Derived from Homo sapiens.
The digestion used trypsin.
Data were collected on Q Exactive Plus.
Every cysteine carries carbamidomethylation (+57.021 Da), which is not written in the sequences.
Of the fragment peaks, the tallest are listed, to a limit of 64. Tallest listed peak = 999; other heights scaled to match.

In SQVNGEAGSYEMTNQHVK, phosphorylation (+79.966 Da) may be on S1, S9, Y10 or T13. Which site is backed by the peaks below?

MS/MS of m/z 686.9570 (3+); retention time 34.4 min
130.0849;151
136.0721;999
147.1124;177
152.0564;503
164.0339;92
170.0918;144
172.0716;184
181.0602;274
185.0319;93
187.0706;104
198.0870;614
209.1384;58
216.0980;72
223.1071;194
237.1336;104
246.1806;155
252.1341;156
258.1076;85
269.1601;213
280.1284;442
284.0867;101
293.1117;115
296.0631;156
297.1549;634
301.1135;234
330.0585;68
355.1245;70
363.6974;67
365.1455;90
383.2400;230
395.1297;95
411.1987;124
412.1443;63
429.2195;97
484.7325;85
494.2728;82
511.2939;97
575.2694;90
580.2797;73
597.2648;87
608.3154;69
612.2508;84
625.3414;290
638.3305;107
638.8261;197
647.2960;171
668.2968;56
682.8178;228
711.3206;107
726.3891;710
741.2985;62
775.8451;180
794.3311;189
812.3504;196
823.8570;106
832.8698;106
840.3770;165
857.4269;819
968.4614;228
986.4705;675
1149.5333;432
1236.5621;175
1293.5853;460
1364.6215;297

The assignment to S1 agrees with y12++ at 682.8178, y11 at 1293.5853 and y12 at 1364.6215, while the assignment to S9 does not. Supporting ion data: y9 at 1149.5333, y11 at 1293.5853 and y12 at 1364.6215. Fit: S1, not Y10. The ion evidence from y6 at 726.3891, y7 at 857.4269 and y8 at 986.4705 matches a modified S1 and not a modification on T13. The peptide is S(ph)QVNGEAGSYEMTNQHVK; the site is S1.

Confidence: very strong, 99%
Peak labels: {"857.43": "y7", "726.39": "y6", "986.47": "y8", "297.15": "b3-H3PO4", "198.09": "b2-H3PO4", "1293.59": "y11", "1149.53": "y9", "1364.62": "y12", "625.34": "y5", "301.11": "NGE internal", "383.24": "y3", "682.82": "y12++", "968.46": "y8-H2O", "812.35": "b9-H3PO4", "172.07": "NG internal", "775.85": "y14++", "147.11": "y1", "1236.56": "y10", "647.30": "y11++", "296.06": "b2", "246.18": "y2", "130.08": "y1-NH3", "411.20": "b4-H3PO4", "293.11": "YE internal", "823.86": "y15-H2O++", "832.87": "y15++", "187.07": "GE internal", "237.13": "HV internal", "429.22": "y7++", "511.29": "y4", "395.13": "b3", "575.27": "y9++", "597.26": "b6-H3PO4", "484.73": "y8-H2O++", "258.11": "GEA internal", "494.27": "y4-NH3", "216.10": "TN internal", "608.32": "y5-NH3", "363.70": "y6++", "209.14": "HV-CO internal", "668.30": "b7-H3PO4"}